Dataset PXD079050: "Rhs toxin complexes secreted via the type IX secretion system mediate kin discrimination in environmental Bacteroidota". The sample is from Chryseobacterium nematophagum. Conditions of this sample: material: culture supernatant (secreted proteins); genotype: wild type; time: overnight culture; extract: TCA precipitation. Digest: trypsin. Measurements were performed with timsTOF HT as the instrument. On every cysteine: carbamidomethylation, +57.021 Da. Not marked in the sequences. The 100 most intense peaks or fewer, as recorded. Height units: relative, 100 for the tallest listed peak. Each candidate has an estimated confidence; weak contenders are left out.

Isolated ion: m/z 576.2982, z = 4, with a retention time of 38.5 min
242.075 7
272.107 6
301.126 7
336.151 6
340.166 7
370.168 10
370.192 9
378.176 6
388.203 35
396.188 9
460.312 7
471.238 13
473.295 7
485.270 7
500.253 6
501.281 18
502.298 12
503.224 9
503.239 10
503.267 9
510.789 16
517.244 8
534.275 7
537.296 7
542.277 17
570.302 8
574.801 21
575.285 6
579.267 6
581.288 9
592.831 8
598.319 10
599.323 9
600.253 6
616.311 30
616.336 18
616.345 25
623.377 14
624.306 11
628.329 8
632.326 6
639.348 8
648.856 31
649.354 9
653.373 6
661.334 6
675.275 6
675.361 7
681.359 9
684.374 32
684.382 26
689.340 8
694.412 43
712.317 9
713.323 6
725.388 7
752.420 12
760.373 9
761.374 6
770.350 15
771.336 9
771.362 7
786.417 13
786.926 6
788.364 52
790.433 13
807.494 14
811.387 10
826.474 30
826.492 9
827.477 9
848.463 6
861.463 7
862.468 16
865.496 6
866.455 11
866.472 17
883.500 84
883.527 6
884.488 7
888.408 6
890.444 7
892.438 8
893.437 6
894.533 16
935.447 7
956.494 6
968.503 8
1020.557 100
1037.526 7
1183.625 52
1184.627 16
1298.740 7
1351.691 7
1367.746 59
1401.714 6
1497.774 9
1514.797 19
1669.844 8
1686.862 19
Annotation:
y4+ 502.298
y5+ +N 616.345
y7+ +PI 826.474
y8+ +G 883.500
y9+ +H 1020.557
y9++ 510.789
y10+ +Y 1183.625
y11++ +I 648.856
y12+ +A 1367.746
y12++ 684.374
y13+ +F 1514.797
y14++ +G 786.417
b3+ +CKV 388.203
b4+ +I 501.281
b5+ +D 616.311
b7+ +N(+0.98)G 788.364
b8+ +F 935.447
b15+ 1686.862
y4-NH3+ 485.270
y8-NH3+ 866.472
y13-NH3+ 1497.774
y15-NH3+ 1669.844
b2-NH3+ 272.107
b3-H2O+ 370.192
b7-H2O+ 770.350
b7-NH3+ 771.336
b16-NH3++ 892.438
int. IYHG 471.238
y11++ isotope 649.354
y14++ isotope 786.926
y7+ isotope 827.477
y10+ isotope 1184.627
Peptide: CKVIDN(+0.98)GFAIYHGPINQNLK
Match probability: 0.99
Runners-up: none close
Mods: deamidation on N6 | Calculated monoisotopic mass: 2301.1576 Da | Backbone bonds with an ion: 13 of 19 | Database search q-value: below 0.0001 | Residues the ladder does not order: C1-V3, P14-I15, Q17-K20